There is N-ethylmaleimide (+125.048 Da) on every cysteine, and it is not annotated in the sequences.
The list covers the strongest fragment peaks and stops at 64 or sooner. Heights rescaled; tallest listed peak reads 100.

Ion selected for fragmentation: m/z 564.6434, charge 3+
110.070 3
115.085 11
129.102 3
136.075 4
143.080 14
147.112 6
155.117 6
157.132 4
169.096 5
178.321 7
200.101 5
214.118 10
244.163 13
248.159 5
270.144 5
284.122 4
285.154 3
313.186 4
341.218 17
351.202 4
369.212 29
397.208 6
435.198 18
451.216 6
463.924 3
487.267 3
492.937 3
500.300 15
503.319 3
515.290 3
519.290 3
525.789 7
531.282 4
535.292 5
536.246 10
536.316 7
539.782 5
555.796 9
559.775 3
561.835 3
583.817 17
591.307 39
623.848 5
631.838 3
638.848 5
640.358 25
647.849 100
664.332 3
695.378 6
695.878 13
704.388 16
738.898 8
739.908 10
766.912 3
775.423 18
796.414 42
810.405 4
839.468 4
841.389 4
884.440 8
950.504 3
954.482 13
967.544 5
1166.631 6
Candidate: AAAAQLAQQAQHAALTK
Assignment confidence: 99%
Chemical formula: C72H122N24O23
Calculated monoisotopic mass: 1690.9115 Da
Explained intensity: 31%
Bond coverage: 10 of 16
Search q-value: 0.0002
Residues the ladder does not order: A7-Q8, A10-H12, A13-L15
Assignments: y12++ 640.358, y15++ 775.423, y11++ 583.817, y13++ 704.388, b2 143.080, y13-NH3++ 695.878, a2 115.085, y14++ 739.908, b3 214.118, y1 147.112, y11 1166.631, y13-H2O++ 695.378, y2 248.159, y9 967.544, y10-NH3++ 539.782, y8 839.468, internal AQL 313.186, y15-NH3++ 766.912, Imm-H 110.070, y12-NH3++ 631.838, y9-NH3 950.504, y1-H2O 129.102, y5 503.319, b4 285.154

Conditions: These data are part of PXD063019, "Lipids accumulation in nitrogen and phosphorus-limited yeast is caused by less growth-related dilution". Organisms in this study: Yarrowia lipolytica and Rhodotorula toruloides. Conditions of this sample: strain: IFO0880; material: cells; method: label-free data-dependent acquisition, Orbitrap Fusion Lumos. Proteins were subjected to digestion with trypsin. The spectra were recorded with HCD fragmentation.